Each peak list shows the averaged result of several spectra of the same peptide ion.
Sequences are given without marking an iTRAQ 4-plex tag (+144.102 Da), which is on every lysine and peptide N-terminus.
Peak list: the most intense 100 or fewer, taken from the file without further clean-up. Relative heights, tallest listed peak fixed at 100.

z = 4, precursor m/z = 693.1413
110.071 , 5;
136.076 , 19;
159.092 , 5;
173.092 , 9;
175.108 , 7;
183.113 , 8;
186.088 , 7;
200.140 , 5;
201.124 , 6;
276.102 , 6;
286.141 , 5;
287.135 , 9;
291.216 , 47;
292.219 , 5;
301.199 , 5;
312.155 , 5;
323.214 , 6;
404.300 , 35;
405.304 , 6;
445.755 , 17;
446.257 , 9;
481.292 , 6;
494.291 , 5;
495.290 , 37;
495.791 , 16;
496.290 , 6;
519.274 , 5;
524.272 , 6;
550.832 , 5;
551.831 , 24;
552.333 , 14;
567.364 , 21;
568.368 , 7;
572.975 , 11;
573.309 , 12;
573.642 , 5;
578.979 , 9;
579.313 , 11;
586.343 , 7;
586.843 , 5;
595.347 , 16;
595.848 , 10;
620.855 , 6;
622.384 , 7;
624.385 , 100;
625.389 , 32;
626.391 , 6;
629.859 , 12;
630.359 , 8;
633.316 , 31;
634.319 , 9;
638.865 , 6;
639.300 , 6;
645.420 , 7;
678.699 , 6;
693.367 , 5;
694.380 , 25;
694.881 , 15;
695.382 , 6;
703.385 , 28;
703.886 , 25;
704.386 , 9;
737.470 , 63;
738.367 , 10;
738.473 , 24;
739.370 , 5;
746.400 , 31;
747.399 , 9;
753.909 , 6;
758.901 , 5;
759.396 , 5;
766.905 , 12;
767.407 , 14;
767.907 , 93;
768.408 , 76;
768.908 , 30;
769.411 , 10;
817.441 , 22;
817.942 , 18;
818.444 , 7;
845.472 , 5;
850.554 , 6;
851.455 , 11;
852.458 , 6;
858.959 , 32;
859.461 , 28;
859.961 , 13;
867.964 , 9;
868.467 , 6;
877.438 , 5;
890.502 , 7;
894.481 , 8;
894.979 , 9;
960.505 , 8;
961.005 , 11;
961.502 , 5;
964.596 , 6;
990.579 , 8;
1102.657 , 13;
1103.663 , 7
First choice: LKDNMVISSEEVTANILGYIK, probability 0.99
Monoisotopic mass: 2768.5359 Da; Bonds covered: 17 of 20; Residues whose order the peaks leave open: L1-D3, N4-M5
Identified fragments: y4 at 624.385; b11^2+ at 767.907; b11^2+ iso1 at 768.408; y5 at 737.470; y1 at 291.216; b6^2+ at 495.290; y2 at 404.300; b13-H2O^2+ at 858.959; y4 iso1 at 625.389; int KDNM at 633.316; b11^2+ iso2 at 768.908; b10^2+ at 703.385; b13-H2O^2+ iso1 at 859.461; b10^2+ iso1 at 703.886; y5 iso1 at 738.473; b7^2+ at 551.831; b12^2+ at 817.441; y3 at 567.364; imm. Y at 136.076; b12^2+ iso1 at 817.942; b5^2+ at 445.755; b6^2+ iso1 at 495.791; b8^2+ at 595.347; b7^2+ iso1 at 552.333; b7 at 1102.657; b13-H2O^2+ iso2 at 859.961; b9-H2O^2+ at 629.859; b15^2+ iso1 at 961.005; b11^2+ iso3 at 769.411; b8^2+ iso1 at 595.848; b10^2+ iso2 at 704.386; int TA at 173.092; b13^2+ at 867.964; b14-H2O^2+ iso1 at 894.979; int KDNM iso1 at 634.319; b5^2+ iso1 at 446.257; int TAN at 287.135; int IS-H2O at 183.113; b9-H2O^2+ iso1 at 630.359; b15^2+ at 960.505; b14-H2O^2+ at 894.481; b12^2+ iso2 at 818.444; b5 at 890.502; b7 iso1 at 1103.663; b3 at 645.420; b8-H2O^2+ at 586.343; y3 iso1 at 568.368; int AN at 186.088; int IS at 201.124; b3^2+ at 323.214; b13^2+ iso1 at 868.467; y7 at 964.596; b9^2+ at 638.865; y6 at 850.554; y2 iso1 at 405.304; b6^2+ iso2 at 496.290; y4 iso2 at 626.391; b11-H2O^2+ at 758.901; b15^2+ iso2 at 961.502; y1 iso1 at 292.219; b8-H2O^2+ iso1 at 586.843; b11-H2O^2+ iso1 at 759.396

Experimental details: Sampled organism(s): Plasmodium falciparum. The fragmentation method was HCD.